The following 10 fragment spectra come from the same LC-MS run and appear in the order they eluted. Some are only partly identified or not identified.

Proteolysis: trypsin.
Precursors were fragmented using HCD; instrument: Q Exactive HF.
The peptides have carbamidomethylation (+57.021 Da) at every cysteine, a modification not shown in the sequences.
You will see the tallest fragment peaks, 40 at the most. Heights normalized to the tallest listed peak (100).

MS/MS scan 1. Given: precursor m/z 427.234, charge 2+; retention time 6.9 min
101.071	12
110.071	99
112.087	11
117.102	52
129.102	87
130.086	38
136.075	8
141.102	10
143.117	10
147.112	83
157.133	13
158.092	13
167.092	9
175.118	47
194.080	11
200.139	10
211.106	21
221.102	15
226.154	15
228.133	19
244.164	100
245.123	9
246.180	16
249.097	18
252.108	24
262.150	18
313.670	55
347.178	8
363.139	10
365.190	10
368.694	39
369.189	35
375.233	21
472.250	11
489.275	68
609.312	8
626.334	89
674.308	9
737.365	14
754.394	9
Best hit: VQHNLSR - confident
Calculated monoisotopic mass: 852.4566 Da
Interpreted peaks: [(175.12, "y1"), (262.15, "y2"), (375.23, "y3"), (489.28, "y4"), (626.33, "y5"), (313.67, "y5^2"), (754.39, "y6"), (228.13, "b2"), (365.19, "b3"), (158.09, "y1-NH3"), (245.12, "y2-NH3"), (472.25, "y4-NH3"), (609.31, "y5-NH3"), (737.37, "y6-NH3"), (368.69, "y6-H2O^2"), (369.19, "y6-NH3^2"), (211.11, "b2-NH3"), (347.18, "b3-H2O"), (200.14, "a2"), (252.11, "internal-HN"), (101.07, "imm. Q"), (110.07, "imm. H"), (112.09, "imm. R-NH3")]

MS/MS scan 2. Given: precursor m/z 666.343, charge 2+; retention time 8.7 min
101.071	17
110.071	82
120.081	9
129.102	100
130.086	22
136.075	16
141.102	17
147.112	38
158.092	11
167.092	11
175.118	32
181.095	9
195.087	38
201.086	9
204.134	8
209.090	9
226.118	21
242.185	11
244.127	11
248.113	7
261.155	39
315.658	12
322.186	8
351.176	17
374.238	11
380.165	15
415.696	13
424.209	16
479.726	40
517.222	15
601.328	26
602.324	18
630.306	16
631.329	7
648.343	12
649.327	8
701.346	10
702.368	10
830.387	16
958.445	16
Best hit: HGANHLAEQLNK - confident
Calculated monoisotopic mass: 1330.6742 Da
Interpreted peaks: [(147.11, "y1"), (261.16, "y2"), (374.24, "y3"), (702.37, "y6"), (195.09, "b2"), (380.17, "b4"), (517.22, "b5"), (630.31, "b6"), (315.66, "b6^2"), (701.35, "b7"), (351.18, "b7^2"), (830.39, "b8"), (415.70, "b8^2"), (958.45, "b9"), (479.73, "b9^2"), (129.10, "y1-H2O"), (130.09, "y1-NH3"), (244.13, "y2-NH3"), (248.11, "b3-H2O"), (167.09, "a2"), (201.09, "internal-AE"), (322.19, "internal-HLA"), (101.07, "imm. Q"), (110.07, "imm. H")]

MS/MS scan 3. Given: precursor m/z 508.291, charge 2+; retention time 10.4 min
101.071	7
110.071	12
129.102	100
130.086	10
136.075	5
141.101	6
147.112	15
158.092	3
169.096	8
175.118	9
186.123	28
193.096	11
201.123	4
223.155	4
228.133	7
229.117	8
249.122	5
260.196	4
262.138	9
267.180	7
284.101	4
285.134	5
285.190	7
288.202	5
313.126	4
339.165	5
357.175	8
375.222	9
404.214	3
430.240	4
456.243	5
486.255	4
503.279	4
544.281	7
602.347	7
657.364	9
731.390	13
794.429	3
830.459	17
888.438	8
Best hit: GKVEVQLDK - confident
Calculated monoisotopic mass: 1014.5710 Da
Interpreted peaks: [(147.11, "y1"), (262.14, "y2"), (375.22, "y3"), (503.28, "y4"), (602.35, "y5"), (731.39, "y6"), (830.46, "y7"), (186.12, "b2"), (285.19, "b3"), (129.10, "y1-H2O"), (130.09, "y1-NH3"), (486.26, "y4-NH3"), (169.10, "b2-NH3"), (267.18, "b3-H2O"), (339.17, "internal-EVQ-H2O"), (357.18, "internal-EVQ"), (456.24, "internal-VEVQ"), (101.07, "imm. Q")]

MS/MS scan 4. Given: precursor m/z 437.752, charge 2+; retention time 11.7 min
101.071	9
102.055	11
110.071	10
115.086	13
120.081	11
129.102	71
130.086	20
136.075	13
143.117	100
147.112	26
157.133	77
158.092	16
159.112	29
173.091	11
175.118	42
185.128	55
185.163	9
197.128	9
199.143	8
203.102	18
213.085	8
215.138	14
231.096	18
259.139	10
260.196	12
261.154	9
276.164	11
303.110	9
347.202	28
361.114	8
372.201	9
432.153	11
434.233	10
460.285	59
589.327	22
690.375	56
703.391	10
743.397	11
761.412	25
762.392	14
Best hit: LATEIATR - confident
Calculated monoisotopic mass: 873.4920 Da
Interpreted peaks: [(175.12, "y1"), (276.16, "y2"), (347.20, "y3"), (460.29, "y4"), (589.33, "y5"), (690.38, "y6"), (761.41, "y7"), (185.13, "b2"), (158.09, "y1-NH3"), (259.14, "y2-NH3"), (743.40, "y7-H2O"), (372.20, "y7-H2O^2"), (157.13, "a2"), (173.09, "internal-AT"), (203.10, "internal-TE-CO"), (213.09, "internal-TE-H2O"), (231.10, "internal-TE"), (102.06, "imm. E")]

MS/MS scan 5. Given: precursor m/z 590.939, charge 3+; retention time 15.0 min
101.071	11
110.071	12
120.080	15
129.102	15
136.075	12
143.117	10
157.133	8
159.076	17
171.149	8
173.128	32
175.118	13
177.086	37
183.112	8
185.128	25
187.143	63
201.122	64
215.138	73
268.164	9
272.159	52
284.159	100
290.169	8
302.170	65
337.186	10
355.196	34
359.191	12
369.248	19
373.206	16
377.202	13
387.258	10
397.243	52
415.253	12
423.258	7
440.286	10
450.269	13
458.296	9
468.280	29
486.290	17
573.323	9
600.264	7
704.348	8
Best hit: LDTEIGDADHGLNMNR - possible
Interpreted peaks: [(175.12, "y1"), (704.35, "y6"), (600.26, "y11^2"), (201.12, "a2"), (302.17, "a3"), (110.07, "imm. H")]

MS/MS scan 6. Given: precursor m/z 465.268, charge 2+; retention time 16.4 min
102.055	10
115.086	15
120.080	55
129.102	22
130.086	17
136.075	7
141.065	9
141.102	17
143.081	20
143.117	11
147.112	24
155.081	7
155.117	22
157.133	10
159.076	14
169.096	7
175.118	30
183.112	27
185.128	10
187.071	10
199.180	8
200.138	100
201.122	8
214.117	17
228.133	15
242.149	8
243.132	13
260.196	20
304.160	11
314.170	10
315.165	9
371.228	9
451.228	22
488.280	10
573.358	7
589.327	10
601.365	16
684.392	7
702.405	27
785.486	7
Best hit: NIEALELK - probable
Calculated monoisotopic mass: 928.5229 Da
Interpreted peaks: [(147.11, "y1"), (260.20, "y2"), (573.36, "y5"), (702.41, "y6"), (228.13, "b2"), (129.10, "y1-H2O"), (130.09, "y1-NH3"), (371.23, "y3-H2O"), (684.39, "y6-H2O"), (200.14, "a2"), (314.17, "internal-IEA"), (102.06, "imm. E")]

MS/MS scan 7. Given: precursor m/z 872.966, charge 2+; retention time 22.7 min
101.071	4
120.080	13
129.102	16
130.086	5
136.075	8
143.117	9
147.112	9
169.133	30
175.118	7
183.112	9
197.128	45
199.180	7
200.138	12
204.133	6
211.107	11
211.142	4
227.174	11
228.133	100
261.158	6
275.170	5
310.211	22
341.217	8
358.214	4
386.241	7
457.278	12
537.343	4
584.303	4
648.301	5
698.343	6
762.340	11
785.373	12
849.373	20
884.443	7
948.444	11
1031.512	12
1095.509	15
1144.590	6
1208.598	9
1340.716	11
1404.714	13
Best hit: LNIPVIFVSGGPM[Oxidation]EAGK - confident
Calculated monoisotopic mass: 1743.9229 Da
Interpreted peaks: [(147.11, "y1"), (204.13, "y2"), (275.17, "y3"), (648.30, "y6"), (762.34, "y8"), (849.37, "y9"), (948.44, "y10"), (1095.51, "y11"), (1208.60, "y12"), (1404.71, "y14"), (228.13, "b2"), (341.22, "b3"), (537.34, "b5"), (129.10, "y1-H2O"), (130.09, "y1-NH3"), (584.30, "y6-CH4SO"), (698.34, "y8-CH4SO"), (785.37, "y9-CH4SO"), (884.44, "y10-CH4SO"), (1031.51, "y11-CH4SO"), (1144.59, "y12-CH4SO"), (1340.72, "y14-CH4SO"), (211.11, "b2-NH3"), (200.14, "a2"), (169.13, "internal-PV-CO"), (197.13, "internal-PV"), (211.14, "internal-IP"), (261.16, "internal-IF"), (310.21, "internal-IPV"), (457.28, "internal-PVIF"), (120.08, "imm. F")]

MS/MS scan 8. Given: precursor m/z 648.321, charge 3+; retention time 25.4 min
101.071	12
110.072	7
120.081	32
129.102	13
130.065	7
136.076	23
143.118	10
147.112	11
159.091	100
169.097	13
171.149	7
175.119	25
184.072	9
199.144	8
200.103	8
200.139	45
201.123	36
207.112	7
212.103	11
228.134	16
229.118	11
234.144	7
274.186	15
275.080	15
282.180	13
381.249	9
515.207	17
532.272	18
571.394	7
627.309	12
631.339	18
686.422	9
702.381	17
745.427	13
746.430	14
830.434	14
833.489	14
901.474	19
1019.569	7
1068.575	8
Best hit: DIWPSSQDIAQAVEEVR - confident
Calculated monoisotopic mass: 1941.9432 Da
Interpreted peaks: [(175.12, "y1"), (274.19, "y2"), (532.27, "y4"), (631.34, "y5"), (702.38, "y6"), (830.43, "y7"), (901.47, "y8"), (229.12, "b2"), (201.12, "a2"), (200.10, "internal-AQ"), (515.21, "internal-PSSQD"), (101.07, "imm. Q"), (159.09, "imm. W")]

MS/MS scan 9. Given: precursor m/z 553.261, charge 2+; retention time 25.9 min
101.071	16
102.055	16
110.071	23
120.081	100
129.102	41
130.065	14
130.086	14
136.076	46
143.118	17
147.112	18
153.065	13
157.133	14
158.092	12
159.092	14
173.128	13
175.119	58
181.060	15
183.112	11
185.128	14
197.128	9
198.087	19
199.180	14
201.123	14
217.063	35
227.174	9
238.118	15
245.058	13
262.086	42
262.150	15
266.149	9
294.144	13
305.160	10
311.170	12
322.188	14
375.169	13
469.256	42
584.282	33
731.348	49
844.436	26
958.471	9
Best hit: M[Oxidation]NLFDFFR - confident
Calculated monoisotopic mass: 1104.5063 Da
Interpreted peaks: [(175.12, "y1"), (322.19, "y2"), (469.26, "y3"), (584.28, "y4"), (731.35, "y5"), (844.44, "y6"), (958.47, "y7"), (262.09, "b2"), (375.17, "b3"), (158.09, "y1-NH3"), (305.16, "y2-NH3"), (198.09, "b2-CH4SO"), (245.06, "b2-NH3"), (311.17, "b3-CH4SO"), (120.08, "imm. F")]

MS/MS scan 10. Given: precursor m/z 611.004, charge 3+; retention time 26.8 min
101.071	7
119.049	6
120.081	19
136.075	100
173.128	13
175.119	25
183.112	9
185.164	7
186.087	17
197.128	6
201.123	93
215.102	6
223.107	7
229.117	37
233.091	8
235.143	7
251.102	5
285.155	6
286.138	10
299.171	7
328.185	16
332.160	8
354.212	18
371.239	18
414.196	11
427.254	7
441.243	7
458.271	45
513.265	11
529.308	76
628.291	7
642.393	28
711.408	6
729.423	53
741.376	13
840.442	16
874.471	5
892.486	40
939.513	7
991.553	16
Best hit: DLGQVDLVVYSLASPVR - confident
Calculated monoisotopic mass: 1829.9887 Da
Interpreted peaks: [(175.12, "y1"), (371.24, "y3"), (458.27, "y4"), (529.31, "y5"), (642.39, "y6"), (729.42, "y7"), (892.49, "y8"), (991.55, "y9"), (229.12, "b2"), (286.14, "b3"), (414.20, "b4"), (513.27, "b5"), (628.29, "b6"), (741.38, "b7"), (840.44, "b8"), (939.51, "b9"), (354.21, "y3-NH3"), (441.24, "y4-NH3"), (711.41, "y7-H2O"), (874.47, "y8-H2O"), (201.12, "a2"), (186.09, "internal-GQ"), (197.13, "internal-PV"), (215.10, "internal-VD"), (223.11, "internal-YS-CO"), (233.09, "internal-YS-H2O"), (251.10, "internal-YS"), (285.16, "internal-GQV"), (299.17, "internal-LGQ"), (328.19, "internal-VDL"), (427.25, "internal-VDLV"), (101.07, "imm. Q"), (136.08, "imm. Y")]